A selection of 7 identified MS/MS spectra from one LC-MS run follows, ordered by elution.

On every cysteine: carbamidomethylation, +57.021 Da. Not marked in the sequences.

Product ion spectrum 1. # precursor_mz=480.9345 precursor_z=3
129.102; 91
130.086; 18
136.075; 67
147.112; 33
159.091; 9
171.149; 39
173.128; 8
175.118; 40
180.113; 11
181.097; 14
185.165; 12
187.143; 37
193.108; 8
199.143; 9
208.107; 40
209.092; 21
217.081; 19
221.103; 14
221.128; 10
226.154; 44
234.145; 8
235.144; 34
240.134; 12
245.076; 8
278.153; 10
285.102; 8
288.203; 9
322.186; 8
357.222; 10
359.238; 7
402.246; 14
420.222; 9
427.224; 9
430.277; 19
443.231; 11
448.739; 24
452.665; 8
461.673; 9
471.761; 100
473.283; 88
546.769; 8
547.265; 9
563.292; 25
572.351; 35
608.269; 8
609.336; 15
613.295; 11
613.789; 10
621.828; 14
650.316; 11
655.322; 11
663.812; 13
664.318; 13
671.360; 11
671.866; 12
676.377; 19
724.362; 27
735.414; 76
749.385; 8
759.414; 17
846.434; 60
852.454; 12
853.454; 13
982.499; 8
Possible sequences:
1) VVGNPKPVTEWSK	0.99
Modified residues: none
What each peak is: 129.102 y1-H2O | 130.086 y1-NH3 | 147.112 y1 | 159.091 immonium W | 171.149 a2 | 199.143 b2 | 234.145 y2 | 420.222 y3 | 621.828 y11 2+ | 650.316 y5 | 671.360 y12 2+ | 671.866 y12 2+ isotope | 749.385 y6 | 846.434 y7

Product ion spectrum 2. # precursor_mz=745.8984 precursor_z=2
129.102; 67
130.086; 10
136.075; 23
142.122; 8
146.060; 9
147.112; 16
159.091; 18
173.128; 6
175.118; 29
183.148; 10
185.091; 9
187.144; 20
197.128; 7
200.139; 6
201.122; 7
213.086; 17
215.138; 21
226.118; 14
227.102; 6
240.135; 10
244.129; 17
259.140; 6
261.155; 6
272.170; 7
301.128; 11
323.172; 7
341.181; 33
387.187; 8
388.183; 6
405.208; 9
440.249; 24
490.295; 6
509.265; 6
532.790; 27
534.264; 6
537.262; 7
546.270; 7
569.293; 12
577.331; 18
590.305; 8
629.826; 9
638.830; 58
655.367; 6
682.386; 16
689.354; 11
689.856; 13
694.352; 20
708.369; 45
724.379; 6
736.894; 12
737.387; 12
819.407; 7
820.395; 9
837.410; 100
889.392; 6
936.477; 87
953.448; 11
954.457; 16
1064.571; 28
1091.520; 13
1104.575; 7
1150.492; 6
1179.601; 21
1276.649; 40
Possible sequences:
1) LTPDKVEMSTLTR	0.99
Modified residues: none
What each peak is: 175.118 y1 | 185.091 internal-PD-CO | 187.144 a2 | 197.128 b2-H2O | 213.086 internal-PD | 215.138 b2 | 244.129 internal-DK | 259.140 y2-NH3 | 341.181 internal-PDK | 440.249 internal-PDKV | 490.295 y4 | 532.790 y9 2+ | 569.293 internal-PDKVE | 577.331 y5 | 590.305 y10 2+ | 629.826 y11-H2O 2+ | 638.830 y11 2+ | 689.354 y12 2+ | 689.856 y12 2+ isotope | 708.369 y6 | 736.894 p-H2O 2+ | 737.387 p-NH3 2+ | 819.407 y7-H2O | 837.410 y7 | 936.477 y8 | 1064.571 y9 | 1179.601 y10 | 1276.649 y11

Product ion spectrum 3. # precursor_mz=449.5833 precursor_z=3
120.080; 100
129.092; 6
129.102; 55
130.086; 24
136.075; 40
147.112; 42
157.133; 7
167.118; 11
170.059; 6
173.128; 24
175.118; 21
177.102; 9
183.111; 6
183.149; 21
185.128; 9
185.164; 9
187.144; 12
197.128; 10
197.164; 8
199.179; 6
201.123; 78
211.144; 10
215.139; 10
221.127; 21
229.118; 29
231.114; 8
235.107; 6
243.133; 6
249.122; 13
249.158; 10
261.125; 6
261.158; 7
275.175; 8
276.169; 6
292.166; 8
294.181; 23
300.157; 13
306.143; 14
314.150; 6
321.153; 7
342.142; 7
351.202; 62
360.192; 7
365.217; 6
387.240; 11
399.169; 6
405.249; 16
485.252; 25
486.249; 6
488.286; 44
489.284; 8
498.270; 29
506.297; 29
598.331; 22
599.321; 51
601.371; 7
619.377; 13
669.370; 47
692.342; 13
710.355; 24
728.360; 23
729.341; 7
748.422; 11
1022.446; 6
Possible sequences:
1) KYLTLETFGFK	0.99
Modified residues: none
What each peak is: 120.080 immonium F | 129.102 y1-H2O | 130.086 y1-NH3 | 136.075 immonium Y | 147.112 y1 | 187.144 internal-LT-CO | 197.128 internal-LT-H2O | 215.139 internal-LT | 221.127 internal-TF-CO | 231.114 internal-TF-H2O | 243.133 internal-LE | 249.122 internal-TF | 276.169 y2-H2O | 292.166 b2 | 294.181 y2 | 306.143 internal-TFG | 351.202 y3 | 387.240 b3-H2O | 405.249 b3 | 488.286 b4-H2O | 498.270 y4 | 506.297 b4 | 599.321 y5 | 601.371 b5-H2O | 619.377 b5 | 710.355 y6-H2O | 728.360 y6 | 748.422 b6

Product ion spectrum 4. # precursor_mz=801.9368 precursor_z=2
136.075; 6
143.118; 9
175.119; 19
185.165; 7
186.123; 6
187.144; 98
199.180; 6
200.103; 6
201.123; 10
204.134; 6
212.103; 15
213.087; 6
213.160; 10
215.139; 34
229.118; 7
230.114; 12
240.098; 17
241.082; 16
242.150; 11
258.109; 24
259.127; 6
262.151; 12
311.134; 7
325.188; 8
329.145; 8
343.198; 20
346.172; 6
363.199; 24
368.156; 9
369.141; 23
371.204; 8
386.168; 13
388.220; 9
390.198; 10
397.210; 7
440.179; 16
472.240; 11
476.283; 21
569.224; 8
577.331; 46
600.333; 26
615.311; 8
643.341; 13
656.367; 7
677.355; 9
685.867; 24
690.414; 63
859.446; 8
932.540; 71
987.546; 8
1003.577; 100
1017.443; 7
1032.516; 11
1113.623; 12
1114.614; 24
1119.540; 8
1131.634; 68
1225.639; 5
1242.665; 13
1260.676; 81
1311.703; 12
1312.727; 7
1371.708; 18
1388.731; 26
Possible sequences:
1) TLQEQAEILTLTSR	0.99
Modified residues: none
What each peak is: 175.119 y1 | 187.144 a2 | 200.103 internal-QA | 215.139 b2 | 230.114 internal-QE-CO | 240.098 internal-QE-H2O | 242.150 internal-LQ | 258.109 internal-QE | 262.151 y2 | 311.134 internal-EQA-H2O | 325.188 b3-H2O | 329.145 internal-EQA | 343.198 b3 | 346.172 y3-NH3 | 363.199 y3 | 368.156 internal-QEQ-H2O | 386.168 internal-QEQ | 472.240 b4 | 476.283 y4 | 577.331 y5 | 685.867 y12-H2O 2+ | 690.414 y6 | 932.540 y8 | 1003.577 y9 | 1113.623 y10-H2O | 1114.614 y10-NH3 | 1131.634 y10 | 1242.665 y11-H2O | 1260.676 y11 | 1371.708 y12-NH3 | 1388.731 y12

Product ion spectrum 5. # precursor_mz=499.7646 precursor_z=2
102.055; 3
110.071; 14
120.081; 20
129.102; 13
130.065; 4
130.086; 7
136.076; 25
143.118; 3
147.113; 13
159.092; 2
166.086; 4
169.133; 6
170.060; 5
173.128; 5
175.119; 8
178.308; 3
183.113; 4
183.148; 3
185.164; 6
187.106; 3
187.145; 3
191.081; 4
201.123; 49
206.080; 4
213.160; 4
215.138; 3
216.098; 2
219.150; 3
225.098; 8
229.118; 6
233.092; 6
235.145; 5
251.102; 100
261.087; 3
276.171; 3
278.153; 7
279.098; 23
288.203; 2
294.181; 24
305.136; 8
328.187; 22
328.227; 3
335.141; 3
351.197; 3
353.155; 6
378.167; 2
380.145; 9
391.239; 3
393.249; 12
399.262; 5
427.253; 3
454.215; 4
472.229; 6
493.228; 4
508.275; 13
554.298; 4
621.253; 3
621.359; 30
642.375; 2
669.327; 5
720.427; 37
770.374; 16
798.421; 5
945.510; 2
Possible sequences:
1) DYVLDVFK	0.99
Modified residues: none
What each peak is: 120.081 immonium F | 129.102 y1-H2O | 130.086 y1-NH3 | 136.076 immonium Y | 147.113 y1 | 185.164 internal-VL-CO | 201.123 internal-LD-CO | 213.160 internal-VL | 229.118 internal-LD | 251.102 a2 | 261.087 b2-H2O | 276.171 y2-H2O | 279.098 b2 | 294.181 y2 | 328.187 internal-VLD | 378.167 b3 | 393.249 y3 | 427.253 internal-VLDV | 508.275 y4 | 621.359 y5 | 720.427 y6

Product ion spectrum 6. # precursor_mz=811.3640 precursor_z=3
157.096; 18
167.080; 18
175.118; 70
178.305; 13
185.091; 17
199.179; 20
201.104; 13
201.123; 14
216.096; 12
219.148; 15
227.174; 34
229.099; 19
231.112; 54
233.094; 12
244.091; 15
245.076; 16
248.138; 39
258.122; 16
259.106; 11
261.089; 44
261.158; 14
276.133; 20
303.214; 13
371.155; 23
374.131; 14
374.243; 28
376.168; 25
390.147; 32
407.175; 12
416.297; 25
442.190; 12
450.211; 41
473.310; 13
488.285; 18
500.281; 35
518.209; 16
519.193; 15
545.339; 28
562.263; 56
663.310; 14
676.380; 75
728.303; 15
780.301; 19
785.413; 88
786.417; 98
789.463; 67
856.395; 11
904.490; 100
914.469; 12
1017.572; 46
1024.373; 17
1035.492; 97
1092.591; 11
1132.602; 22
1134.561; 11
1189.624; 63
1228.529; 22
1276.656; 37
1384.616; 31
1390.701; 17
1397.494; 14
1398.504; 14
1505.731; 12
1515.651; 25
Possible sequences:
1) QFMEFDEDNSGDIDIMELKR	0.99
Modified residues: none
What each peak is: 175.118 y1 | 233.094 internal-ME-CO | 245.076 internal-DE | 248.138 a2 | 258.122 b2-H2O | 259.106 b2-NH3 | 261.089 internal-ME | 276.133 b2 | 303.214 y2 | 374.131 internal-DNSG | 390.147 b3-NH3 | 407.175 b3 | 416.297 y3 | 500.281 y8-H2O 2+ | 518.209 b4-H2O | 519.193 b4-NH3 | 545.339 y4 | 676.380 y5 | 780.301 b6-H2O | 789.463 y6 | 904.490 y7 | 1017.572 y8 | 1024.373 b8-H2O | 1132.602 y9 | 1189.624 y10 | 1276.656 y11 | 1390.701 y12 | 1397.494 b12-H2O | 1398.504 b12-H2O isotope | 1505.731 y13

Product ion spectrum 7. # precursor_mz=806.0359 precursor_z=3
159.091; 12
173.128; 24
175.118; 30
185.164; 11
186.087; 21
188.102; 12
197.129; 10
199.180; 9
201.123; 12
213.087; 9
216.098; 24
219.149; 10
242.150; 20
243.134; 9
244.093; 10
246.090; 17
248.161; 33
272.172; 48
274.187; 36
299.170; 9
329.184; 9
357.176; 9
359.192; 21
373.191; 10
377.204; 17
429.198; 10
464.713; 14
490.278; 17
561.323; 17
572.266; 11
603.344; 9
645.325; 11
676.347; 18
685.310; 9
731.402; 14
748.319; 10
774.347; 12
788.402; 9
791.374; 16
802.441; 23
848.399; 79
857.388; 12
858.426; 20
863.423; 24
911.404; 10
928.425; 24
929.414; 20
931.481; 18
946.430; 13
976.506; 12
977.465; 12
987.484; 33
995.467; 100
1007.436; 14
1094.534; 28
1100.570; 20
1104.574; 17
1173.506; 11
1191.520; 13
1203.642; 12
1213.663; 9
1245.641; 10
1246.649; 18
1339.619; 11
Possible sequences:
1) NTLQDMATAMGGMVFGDDALETK	0.99
Modified residues: none
What each peak is: 188.102 a2 | 216.098 b2 | 242.150 internal-LQ | 243.134 internal-LE | 244.093 internal-QD | 246.090 internal-MGG | 248.161 y2 | 329.184 b3 | 357.176 internal-LQD | 359.192 y3-H2O | 377.204 y3 | 429.198 internal-DALE | 561.323 y5 | 572.266 b5 | 676.347 y6 | 774.347 b7 | 791.374 y7 | 848.399 y8 | 857.388 y17 2+ | 928.425 b9-H2O | 946.430 b9 | 977.465 y9-H2O | 995.467 y9 | 1094.534 y10 | 1173.506 b12-H2O | 1191.520 b12 | 1339.619 y13

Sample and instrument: Metaproteomic survey of the coral holobiont in nine reef-building coral species sampled as apparently healthy colonies or colonies with Stony Coral Tissue Loss Disease (SCTLD), to find molecular traits of disease progression shared across species. The runs here cover six species. Recorded for this sample: organism: Dichocoenia stokesii; material: coral nubbin (tissue with skeleton). Protein digestion was performed with trypsin. Acquired on Orbitrap Fusion Lumos.